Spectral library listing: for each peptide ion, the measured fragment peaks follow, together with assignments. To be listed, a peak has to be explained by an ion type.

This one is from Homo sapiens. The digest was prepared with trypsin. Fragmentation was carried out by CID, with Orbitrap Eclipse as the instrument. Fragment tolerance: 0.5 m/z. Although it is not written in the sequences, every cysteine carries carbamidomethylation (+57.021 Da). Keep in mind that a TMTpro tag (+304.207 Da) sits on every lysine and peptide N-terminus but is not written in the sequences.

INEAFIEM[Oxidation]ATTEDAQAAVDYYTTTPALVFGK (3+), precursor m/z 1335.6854
655.44/163 <y3>
754.50/63 <y4>
879.49/79 <b5>
992.66/130 <b6>
993.62/58 <b6 M+1>
1028.72/270 <b16^2+>
1035.67/1000 <y7>
1036.72/415 <y7 M+1>
1064.13/186 <b17^2+>
1113.75/193 <b18^2+>
1121.63/66 <b7>
1136.72/337 <y8>
1137.77/163 <y8 M+1>
1171.18/45 <b19^2+>
1237.75/125 <y9>
1238.77/80 <y9 M+1>
1252.89/94 <b20^2+>
1268.74/65 <b8>
1269.70/52 <b8 M+1>
1385.12/135 <b22^2+>
1440.81/63 <b10>
1441.71/49 <b10 M+1>
1477.05/539 <b24-H2O^2+>
1501.91/81 <y11>
1502.98/78 <y11 M+1>
1541.83/48 <b11>
1670.85/131 <b12>
1671.86/106 <b12 M+1>
1676.01/120 <b28^2+>
1780.01/52 <y13>
1780.92/59 <y13 M+1>
1985.03/76 <b15>
1986.05/57 <b15 M+1>
Probability correct: 0.99